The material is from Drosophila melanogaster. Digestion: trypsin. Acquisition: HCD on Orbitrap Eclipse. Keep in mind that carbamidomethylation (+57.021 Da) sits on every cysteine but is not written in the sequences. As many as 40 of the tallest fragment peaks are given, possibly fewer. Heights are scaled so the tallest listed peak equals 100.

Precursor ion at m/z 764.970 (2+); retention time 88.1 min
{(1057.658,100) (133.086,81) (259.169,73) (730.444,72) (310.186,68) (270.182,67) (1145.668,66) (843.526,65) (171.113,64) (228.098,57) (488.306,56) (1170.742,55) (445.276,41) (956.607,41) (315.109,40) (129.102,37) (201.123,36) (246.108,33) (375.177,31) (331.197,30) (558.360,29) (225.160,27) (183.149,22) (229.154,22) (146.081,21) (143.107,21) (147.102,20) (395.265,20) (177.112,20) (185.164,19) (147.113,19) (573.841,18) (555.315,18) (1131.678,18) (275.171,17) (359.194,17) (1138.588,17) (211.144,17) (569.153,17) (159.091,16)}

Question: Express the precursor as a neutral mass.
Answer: Multiplying (m/z − 1.00728) by 2 gives a neutral mass of 1527.925 Da.

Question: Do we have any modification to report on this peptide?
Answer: No modifications to list.

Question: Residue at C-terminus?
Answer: The residue is lysine (K).

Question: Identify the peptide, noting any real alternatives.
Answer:
1. STGLLTLLTALGIQK (high, 99%)

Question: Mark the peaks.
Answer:
  147.113 y1
  275.171 y2
  445.276 y4
  558.360 y5
  730.444 y7
  843.526 y8
  956.607 y9
  1057.658 y10
  1170.742 y11
  246.108 b3
  359.194 b4
  129.102 y1-H2O
  228.098 b3-H2O
  555.315 b6-H2O
  331.197 a4

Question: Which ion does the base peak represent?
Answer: The ion y10 accounts for m/z 1057.658: the last 10 residues (TLLTALGIQK), charge 1+.

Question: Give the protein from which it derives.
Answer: Multiple inositol polyphosphate phosphatase 1 (Mipp1, Q9VV72), residues 337 to 351.